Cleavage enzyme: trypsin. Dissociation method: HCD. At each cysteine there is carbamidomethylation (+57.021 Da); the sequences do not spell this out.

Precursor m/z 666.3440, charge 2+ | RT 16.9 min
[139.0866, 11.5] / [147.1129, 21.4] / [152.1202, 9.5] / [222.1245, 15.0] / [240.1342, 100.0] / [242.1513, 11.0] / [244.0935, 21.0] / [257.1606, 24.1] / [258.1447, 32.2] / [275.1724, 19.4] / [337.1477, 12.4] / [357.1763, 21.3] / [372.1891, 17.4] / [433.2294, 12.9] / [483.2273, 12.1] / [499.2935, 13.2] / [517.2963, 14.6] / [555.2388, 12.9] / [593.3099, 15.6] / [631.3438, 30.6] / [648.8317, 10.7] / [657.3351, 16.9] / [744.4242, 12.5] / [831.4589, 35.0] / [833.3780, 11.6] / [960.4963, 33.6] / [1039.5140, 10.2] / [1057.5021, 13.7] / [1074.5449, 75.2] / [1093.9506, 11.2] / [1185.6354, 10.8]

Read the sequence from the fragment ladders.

The precursor has m/z 666.3440 and charge 2+, which gives a neutral mass of 1330.673 Da.

y ladder as read from the C-terminus, with water plus a proton (19.018) as the base:
y1 147.1129: +128.0951 = K
y2 275.1724: +128.0595 = Q
y4 517.2963: +242.1239 = maybe E + L/I, or K + N; order not shown
y5 631.3438: +114.0475 = N
y6 744.4242: +113.0804 = L/I
y7 831.4589: +87.0347 = S
y8 960.4963: +129.0374 = E
y9 1074.5449: +114.0486 = N
MH+ exceeds the last y ion by 257.14, corresponding to maybe A + W, or E + K, or R + T; order not shown

b ladder, read from the N-terminal end, beginning with a proton (1.007):
b2 258.1447: +257.1374 = maybe E + K, or R + T; order not shown
b3 372.1891: +114.0444 = N
b 1057.5021: +685.3130 = an unassigned stretch
Beyond the last b ion, up to the whole peptide (MH+, less water): 256.17 = maybe K + Q; order not shown

Sequence with mass gaps: [257.1374]NESLN[242.1239]QK. Mass does not tell L from I, so L stands for either.

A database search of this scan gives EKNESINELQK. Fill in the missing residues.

257.1374: EK, 257.138 by calculation
242.1239: EL, 242.127 by calculation
The peptide's calculated mass is 1330.673 Da.

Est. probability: 0.99
Marked peaks:
- y1 +K, 147.1129
- y2 +Q, 275.1724
- y4 +EL, 517.2963
- y5 +N, 631.3438
- y6 +I, 744.4242
- y7 +S, 831.4589
- y8 +E, 960.4963
- y9 +N, 1074.5449
- b2 +EK, 258.1447
- b3 +N, 372.1891
- b9, 1057.5021
- y2-H2O, 257.1606
- y4-H2O, 499.2935
- y10-NH3 2+, 593.3099
- b2-H2O, 240.1342
- b4-H2O, 483.2273
- b9-H2O, 1039.5140
- parent-H2O 2+, 657.3351
- int(LQ), 242.1513
- int(NE), 244.0935
- int(INE), 357.1763